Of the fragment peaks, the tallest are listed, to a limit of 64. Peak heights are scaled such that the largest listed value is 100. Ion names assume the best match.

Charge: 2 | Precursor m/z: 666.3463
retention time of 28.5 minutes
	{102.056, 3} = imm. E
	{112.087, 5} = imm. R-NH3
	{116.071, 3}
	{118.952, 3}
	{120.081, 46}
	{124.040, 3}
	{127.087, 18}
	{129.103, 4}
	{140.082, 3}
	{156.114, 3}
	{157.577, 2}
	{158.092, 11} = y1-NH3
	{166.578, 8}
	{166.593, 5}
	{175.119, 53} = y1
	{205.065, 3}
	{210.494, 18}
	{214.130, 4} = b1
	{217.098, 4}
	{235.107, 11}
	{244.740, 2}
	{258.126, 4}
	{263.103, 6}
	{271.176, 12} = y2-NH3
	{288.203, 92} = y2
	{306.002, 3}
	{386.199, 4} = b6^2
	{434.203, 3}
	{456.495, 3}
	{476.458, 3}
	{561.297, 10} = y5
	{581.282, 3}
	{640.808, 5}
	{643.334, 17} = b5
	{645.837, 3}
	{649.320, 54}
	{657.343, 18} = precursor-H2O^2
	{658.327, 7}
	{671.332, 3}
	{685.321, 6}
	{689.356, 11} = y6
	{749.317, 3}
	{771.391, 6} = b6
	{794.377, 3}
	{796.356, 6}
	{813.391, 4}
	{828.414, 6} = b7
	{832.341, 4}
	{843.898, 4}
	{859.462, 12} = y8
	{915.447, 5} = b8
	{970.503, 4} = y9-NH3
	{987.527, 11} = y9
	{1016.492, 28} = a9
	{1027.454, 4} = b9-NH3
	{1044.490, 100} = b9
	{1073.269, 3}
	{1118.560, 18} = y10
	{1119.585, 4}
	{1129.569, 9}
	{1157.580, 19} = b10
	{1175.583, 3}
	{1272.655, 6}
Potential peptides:
#1 (+57.02)-RMQGLQGSEIR - favoured

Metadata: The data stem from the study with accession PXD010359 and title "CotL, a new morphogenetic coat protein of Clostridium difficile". The origin of the sample is Clostridioides difficile 630. Spore protein pellets in 8 M urea/100 mM NH4HCO3, sonicated, reduced (TCEP), alkylated (iodoacetamide), digested with Lys-C then trypsin, C18 desalted; nLC-1000 coupled to Q Exactive HF, DDA. Experimental condition: strain: 630; material: spores; extract: total spore proteins, urea 8 M. Cleavage enzyme: trypsin. Note that the data were acquired on Q Exactive HF with HCD fragmentation.